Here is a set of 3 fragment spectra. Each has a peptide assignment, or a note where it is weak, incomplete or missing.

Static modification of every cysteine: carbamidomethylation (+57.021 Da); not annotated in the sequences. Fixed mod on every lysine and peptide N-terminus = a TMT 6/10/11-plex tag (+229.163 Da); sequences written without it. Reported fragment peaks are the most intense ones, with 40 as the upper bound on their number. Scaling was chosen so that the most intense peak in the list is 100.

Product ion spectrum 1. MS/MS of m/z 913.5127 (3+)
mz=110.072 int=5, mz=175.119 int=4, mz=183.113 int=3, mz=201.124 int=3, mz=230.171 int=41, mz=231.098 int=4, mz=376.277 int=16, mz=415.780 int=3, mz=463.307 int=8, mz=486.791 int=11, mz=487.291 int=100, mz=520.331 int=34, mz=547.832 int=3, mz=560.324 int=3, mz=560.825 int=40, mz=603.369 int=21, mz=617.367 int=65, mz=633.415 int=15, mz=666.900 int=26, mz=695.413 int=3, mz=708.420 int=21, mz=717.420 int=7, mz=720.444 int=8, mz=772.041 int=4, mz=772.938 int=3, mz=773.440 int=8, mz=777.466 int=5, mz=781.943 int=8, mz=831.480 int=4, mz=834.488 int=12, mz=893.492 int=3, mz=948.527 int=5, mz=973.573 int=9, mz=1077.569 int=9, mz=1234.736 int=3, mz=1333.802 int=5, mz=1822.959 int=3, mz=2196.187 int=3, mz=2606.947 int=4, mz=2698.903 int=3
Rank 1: E[Methyl]KGADFLVTEVENGGSLGSK
Certainty: favoured
Alternative assignments: EKGAD[Methyl]FLVTEVENGGSLGSK [outside chance]
Positional isomers that this scan does not fully resolve.
Protein's organism: Mus musculus | Neutral mass: 2737.516 Da
Ions assigned for the first candidate: 487.291 [b5^2], 617.367 [b7^2], 230.171 [cleaved tag], 560.825 [b6^2], 520.331 [y3], 666.900 [b8^2], 708.420 [b9-H2O^2], 376.277 [y1], 633.415 [y4], 834.488 [y7], 1077.569 [y9], 973.573 [b5], 463.307 [y2], 781.943 [b10^2], 773.440 [b10-NH3^2], 720.444 [y5], 717.420 [b9^2], 777.466 [y6], 948.527 [y8], 231.098 [internal TE], 831.480 [b11^2], 201.124 [internal VT], 772.938 [b10-H2O^2], 183.113 [internal VT-H2O]

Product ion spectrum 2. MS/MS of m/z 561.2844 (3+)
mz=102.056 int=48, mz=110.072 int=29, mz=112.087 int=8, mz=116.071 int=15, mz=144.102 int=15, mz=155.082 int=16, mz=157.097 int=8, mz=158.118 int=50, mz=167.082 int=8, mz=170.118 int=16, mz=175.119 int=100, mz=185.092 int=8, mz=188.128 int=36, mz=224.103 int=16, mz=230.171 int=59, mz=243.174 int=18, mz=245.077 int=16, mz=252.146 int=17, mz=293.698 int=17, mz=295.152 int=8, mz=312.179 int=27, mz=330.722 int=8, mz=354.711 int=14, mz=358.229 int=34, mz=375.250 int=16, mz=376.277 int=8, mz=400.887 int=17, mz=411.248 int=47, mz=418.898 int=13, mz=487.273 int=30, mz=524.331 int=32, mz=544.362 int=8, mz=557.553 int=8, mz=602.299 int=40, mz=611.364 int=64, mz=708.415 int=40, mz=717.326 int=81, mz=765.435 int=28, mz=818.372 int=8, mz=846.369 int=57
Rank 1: QEDDEAGPSIVHR
Certainty: favoured
Alternative assignments: none in contention
Neutral mass: 1680.831 Da
Ions assigned: 175.119 [y1], 717.326 [b4], 611.364 [y5], 230.171 [cleaved tag], 846.369 [b5], 102.056 [E immonium], 411.248 [y3], 602.299 [b3], 708.415 [y6], 358.229 [b1], 524.331 [y4], 487.273 [b2], 110.072 [H immonium], 765.435 [y7], 312.179 [y2], 155.082 [internal GP], 245.077 [internal ED], 354.711 [y6^2], 157.097 [internal PS-CO], 112.087 [R-NH3 immonium], 818.372 [a5], 167.082 [internal PS-H2O], 295.152 [y2-NH3], 185.092 [internal PS]

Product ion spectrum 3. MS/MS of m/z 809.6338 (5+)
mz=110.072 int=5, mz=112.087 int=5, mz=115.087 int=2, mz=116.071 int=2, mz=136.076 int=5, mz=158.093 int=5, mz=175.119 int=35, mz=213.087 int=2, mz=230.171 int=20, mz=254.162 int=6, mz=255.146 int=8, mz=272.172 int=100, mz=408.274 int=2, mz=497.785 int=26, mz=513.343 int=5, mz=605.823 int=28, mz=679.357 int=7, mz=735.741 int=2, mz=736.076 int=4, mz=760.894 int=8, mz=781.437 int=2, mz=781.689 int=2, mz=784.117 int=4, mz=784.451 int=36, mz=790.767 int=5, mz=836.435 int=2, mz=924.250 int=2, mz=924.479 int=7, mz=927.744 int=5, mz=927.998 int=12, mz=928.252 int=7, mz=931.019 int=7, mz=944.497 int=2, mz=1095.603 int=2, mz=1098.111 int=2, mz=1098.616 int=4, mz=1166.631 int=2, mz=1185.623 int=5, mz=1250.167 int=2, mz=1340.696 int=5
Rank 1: EKYDTDFYVLDKYPLAVRPFYTM[Oxidation]PDPR picked at isotope +1
Certainty: favoured
Alternative assignments: EKYDTDFYVLDKYP[Oxidation]LAVRPFYTMPDPR picked at isotope +1 [outside chance]; EKYDTDFYVLDKYPLAVRP[Oxidation]FYTMPDPR picked at isotope +1 [outside chance]; EKYDTDFYVLDKYPLAVRPFYTMP[Oxidation]DPR picked at isotope +1 [outside chance]
Positional isomers that this scan does not fully resolve.
Protein's organism: Mus musculus | Neutral mass: 4043.133 Da (M+1 peak)
Ions assigned for the first candidate: 272.172 [y2], 175.119 [y1], 605.823 [b6^2], 497.785 [b4^2], 230.171 [cleaved tag], 760.894 [b8^2], 255.146 [y2-NH3], 924.479 [b11^2], 679.357 [b7^2], 254.162 [y2-H2O], 136.076 [Y immonium], 158.093 [y1-NH3], 112.087 [R-NH3 immonium], 736.076 [b12^3 M+1], 735.741 [b12^3], 1095.603 [b5], 213.087 [internal PD]

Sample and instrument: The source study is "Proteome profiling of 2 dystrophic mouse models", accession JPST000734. Source species: Mus musculus. Proteolysis was carried out with trypsin. Fragmentation was carried out by HCD, with Q Exactive as the instrument.